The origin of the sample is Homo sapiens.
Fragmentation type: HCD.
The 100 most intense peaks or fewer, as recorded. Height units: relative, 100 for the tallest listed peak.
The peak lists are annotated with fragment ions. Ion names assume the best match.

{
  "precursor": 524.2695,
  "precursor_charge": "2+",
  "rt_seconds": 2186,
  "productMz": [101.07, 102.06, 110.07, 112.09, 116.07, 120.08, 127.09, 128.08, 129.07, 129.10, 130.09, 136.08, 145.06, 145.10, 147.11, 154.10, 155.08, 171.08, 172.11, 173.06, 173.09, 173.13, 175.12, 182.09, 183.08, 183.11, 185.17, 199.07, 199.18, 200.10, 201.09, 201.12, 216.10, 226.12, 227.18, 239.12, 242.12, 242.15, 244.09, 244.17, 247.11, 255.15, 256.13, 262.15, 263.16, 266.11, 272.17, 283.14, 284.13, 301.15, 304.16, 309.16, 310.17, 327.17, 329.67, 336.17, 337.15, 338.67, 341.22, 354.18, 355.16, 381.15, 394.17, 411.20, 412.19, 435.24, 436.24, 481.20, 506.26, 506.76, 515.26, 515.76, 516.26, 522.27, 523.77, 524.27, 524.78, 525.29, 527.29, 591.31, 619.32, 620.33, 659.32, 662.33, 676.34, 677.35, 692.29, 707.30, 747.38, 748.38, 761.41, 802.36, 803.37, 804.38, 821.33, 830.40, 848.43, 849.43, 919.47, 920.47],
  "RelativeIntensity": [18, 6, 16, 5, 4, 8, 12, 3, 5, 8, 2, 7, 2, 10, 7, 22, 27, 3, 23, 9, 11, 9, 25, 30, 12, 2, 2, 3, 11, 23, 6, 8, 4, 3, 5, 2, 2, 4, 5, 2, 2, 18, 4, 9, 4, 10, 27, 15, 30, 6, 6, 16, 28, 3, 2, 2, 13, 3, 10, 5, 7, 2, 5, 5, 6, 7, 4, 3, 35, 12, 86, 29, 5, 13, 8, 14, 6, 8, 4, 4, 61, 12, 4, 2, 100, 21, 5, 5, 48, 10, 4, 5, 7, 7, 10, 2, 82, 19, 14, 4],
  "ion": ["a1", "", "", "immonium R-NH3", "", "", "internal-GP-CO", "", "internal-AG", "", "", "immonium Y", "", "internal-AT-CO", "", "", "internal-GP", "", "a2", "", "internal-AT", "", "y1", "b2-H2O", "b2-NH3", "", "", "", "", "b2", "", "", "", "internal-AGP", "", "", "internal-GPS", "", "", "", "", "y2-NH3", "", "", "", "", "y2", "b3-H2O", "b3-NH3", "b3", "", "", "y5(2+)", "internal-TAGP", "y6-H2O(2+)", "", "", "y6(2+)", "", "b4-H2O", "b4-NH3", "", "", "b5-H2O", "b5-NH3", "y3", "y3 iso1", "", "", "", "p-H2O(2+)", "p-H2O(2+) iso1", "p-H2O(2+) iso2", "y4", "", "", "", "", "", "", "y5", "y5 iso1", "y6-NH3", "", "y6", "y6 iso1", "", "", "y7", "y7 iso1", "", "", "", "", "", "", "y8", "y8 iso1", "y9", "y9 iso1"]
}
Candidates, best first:
* QATAGPSYPR - 99%
Chemical formula: C45H70N14O15
Error: +9.5 ppm
Bond coverage: 9 of 9
Taxon: Homo sapiens
Observed mass: 1046.524 Da